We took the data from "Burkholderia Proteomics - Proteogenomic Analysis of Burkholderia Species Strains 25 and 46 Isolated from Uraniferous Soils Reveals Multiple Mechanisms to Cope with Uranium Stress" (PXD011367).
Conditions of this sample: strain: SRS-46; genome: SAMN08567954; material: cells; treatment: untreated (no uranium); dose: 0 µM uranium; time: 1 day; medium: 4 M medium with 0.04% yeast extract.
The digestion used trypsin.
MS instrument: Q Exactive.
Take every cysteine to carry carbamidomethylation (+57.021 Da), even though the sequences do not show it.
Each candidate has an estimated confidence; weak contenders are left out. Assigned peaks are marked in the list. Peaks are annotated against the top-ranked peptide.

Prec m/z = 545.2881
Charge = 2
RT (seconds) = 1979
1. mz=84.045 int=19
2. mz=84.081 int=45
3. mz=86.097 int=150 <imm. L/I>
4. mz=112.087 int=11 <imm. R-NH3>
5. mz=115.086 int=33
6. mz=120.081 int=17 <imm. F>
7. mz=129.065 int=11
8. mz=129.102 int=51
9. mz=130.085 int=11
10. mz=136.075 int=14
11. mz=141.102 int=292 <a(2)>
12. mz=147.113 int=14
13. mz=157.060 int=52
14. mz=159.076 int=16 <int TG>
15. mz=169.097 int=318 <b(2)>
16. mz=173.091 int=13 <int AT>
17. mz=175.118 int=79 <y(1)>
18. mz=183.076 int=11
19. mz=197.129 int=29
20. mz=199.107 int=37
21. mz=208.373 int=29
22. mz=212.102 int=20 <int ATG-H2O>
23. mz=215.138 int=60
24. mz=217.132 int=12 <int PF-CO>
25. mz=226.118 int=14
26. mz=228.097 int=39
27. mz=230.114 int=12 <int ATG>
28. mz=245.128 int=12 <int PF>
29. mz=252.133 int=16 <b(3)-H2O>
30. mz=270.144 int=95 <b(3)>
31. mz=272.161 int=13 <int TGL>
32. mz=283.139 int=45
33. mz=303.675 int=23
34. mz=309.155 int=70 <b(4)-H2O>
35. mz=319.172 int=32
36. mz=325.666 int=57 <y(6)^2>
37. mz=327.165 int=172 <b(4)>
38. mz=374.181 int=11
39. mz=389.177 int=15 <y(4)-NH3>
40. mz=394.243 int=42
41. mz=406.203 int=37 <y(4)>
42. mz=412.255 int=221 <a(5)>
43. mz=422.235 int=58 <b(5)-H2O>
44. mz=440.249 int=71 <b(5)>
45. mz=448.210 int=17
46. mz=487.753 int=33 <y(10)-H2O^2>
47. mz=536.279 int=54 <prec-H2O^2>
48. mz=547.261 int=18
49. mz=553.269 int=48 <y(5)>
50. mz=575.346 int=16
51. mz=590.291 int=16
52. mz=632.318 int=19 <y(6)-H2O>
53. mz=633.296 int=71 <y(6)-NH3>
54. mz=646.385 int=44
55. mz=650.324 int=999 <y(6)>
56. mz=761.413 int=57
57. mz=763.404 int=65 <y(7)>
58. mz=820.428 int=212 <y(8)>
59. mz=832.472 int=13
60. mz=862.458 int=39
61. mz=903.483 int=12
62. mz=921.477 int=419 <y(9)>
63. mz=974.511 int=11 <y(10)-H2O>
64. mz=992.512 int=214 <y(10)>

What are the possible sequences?
PATGLPFGSSR (99%)

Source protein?
Rubrerythrin (VL15_29305, A0A0J5WH22, Burkholderia cepacia), residues 70 to 80; it is shared, with other genes numbering 4.

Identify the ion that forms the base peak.
The peak at m/z 650.324 is y(6): the last 6 residues (PFGSSR), charge 1+.

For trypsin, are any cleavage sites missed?
None present.